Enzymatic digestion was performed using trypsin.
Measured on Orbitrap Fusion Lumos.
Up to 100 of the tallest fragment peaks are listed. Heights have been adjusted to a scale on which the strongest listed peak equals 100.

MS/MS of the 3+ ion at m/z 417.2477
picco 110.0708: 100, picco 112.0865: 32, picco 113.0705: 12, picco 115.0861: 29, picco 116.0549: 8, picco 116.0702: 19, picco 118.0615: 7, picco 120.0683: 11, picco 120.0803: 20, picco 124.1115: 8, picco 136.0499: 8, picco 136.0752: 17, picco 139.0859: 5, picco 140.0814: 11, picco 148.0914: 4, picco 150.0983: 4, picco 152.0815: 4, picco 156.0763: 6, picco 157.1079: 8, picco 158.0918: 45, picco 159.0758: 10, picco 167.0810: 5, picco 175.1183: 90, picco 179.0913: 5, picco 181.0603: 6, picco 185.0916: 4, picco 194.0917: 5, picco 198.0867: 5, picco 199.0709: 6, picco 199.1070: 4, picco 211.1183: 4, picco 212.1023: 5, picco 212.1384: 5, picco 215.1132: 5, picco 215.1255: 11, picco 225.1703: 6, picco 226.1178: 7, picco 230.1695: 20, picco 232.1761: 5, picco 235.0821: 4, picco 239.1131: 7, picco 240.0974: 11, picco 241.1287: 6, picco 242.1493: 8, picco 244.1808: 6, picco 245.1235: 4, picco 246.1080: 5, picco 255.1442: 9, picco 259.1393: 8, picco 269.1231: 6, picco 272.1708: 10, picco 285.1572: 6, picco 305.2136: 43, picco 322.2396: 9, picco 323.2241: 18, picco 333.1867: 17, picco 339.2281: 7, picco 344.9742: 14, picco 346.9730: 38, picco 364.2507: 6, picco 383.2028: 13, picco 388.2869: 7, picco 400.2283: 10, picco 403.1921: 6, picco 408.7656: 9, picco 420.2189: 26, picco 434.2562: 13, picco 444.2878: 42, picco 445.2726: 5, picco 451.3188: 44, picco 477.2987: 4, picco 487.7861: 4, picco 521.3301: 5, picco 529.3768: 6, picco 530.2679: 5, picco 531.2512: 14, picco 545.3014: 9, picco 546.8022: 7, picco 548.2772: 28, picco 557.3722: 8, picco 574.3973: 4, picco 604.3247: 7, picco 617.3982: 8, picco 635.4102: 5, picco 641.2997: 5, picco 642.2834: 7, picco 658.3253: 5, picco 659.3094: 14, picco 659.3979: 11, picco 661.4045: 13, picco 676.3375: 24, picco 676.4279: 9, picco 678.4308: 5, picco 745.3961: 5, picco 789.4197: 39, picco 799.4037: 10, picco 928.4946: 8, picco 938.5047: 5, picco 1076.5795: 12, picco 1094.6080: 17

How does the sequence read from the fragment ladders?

A neutral mass of 1248.721 Da follows from the precursor at m/z 417.2477 with charge 3+.

Series: y; read from: C-terminus; start: water plus a proton (19.018):
y1 175.1183: +156.1005 = R
y3 333.1867: +158.0684 = tentatively A + S, or G + T, order unknown
y4 420.2189: +87.0322 = S
y5 548.2772: +128.0583 = Q
y6 676.3375: +128.0603 = Q
y7 789.4197: +113.0822 = L/I
Last y ion to whole peptide (MH+): 460.31 = R with the terminal +304.21

Together the steps give [TMTpro]-RLQQS(158.0684 Da)R, with each open stretch written as its mass. Any L could be I.

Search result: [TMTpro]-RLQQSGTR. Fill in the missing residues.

The gap of 158.0684 is GT, calculated 158.069.
The peptide's calculated mass is 1248.722 Da.

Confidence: secure
Marked peaks: 175.1183 -> y1 +R; 333.1867 -> y3 +GT; 420.2189 -> y4 +S; 548.2772 -> y5 +Q; 676.3375 -> y6 +Q; 226.1178 -> y6+++; 789.4197 -> y7 +L; 574.3973 -> b2 +[TMTpro]-RL; 487.7861 -> b6++; 157.1079 -> y1-H2O; 158.0918 -> y1-NH3; 259.1393 -> y2-NH3; 403.1921 -> y4-NH3; 530.2679 -> y5-H2O; 531.2512 -> y5-NH3; 658.3253 -> y6-H2O; 659.3094 -> y6-NH3; 557.3722 -> b2-NH3; 246.1080 -> internal-SGT; 112.0865 -> immonium R-NH3; 305.2136 -> cleaved tag